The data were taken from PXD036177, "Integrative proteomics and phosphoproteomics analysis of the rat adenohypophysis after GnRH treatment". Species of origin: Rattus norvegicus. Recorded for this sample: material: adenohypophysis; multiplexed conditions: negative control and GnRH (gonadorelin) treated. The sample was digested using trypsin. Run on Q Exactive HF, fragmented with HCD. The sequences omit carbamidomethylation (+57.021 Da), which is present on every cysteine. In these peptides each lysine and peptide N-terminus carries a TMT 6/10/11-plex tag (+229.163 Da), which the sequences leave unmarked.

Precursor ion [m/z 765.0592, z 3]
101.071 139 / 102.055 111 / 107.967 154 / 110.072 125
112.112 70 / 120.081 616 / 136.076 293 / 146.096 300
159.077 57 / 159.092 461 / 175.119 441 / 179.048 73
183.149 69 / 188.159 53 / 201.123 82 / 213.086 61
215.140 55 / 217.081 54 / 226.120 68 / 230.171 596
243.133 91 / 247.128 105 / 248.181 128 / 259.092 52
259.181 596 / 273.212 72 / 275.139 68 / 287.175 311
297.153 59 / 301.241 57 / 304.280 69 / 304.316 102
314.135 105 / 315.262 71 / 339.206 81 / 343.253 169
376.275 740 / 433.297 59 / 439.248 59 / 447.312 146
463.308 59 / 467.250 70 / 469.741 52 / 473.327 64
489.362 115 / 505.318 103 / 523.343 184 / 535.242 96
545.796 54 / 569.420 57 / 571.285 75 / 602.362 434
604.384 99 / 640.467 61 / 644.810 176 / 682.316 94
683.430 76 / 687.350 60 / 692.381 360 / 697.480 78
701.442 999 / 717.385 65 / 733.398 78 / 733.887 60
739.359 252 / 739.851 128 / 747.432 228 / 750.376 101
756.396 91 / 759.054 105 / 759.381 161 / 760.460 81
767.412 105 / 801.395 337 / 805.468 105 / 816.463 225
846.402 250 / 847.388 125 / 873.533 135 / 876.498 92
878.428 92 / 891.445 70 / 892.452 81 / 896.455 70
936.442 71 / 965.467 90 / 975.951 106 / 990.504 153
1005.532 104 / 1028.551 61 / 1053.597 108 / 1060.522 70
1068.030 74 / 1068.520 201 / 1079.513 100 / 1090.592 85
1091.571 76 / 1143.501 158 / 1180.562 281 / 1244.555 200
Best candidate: ISFDLAEYTADVDGVGTLR + a sodium ion in place of a proton (+21.982 Da) (site open)
Match confidence: fairly high, 90%
Other possibilities: none
Source protein: GDP-mannose 4,6 dehydratase (Gmds, F7FFK9); Protein's organism: Rattus norvegicus
Interpreted peaks:
y1	175.119
y6	602.362
y7	717.385
y8	816.463
y12++	644.810
y15++	801.395
y18++	975.951
b1	343.253
b4	692.381
b5	805.468
b6	876.498
b7	1005.532
y9-NH3	936.442
a1	315.262
precursor-H2O+++	759.054
precursor-NH3+++	759.381
immonium E	102.055
immonium F	120.081
immonium Y	136.076
tag ion	230.171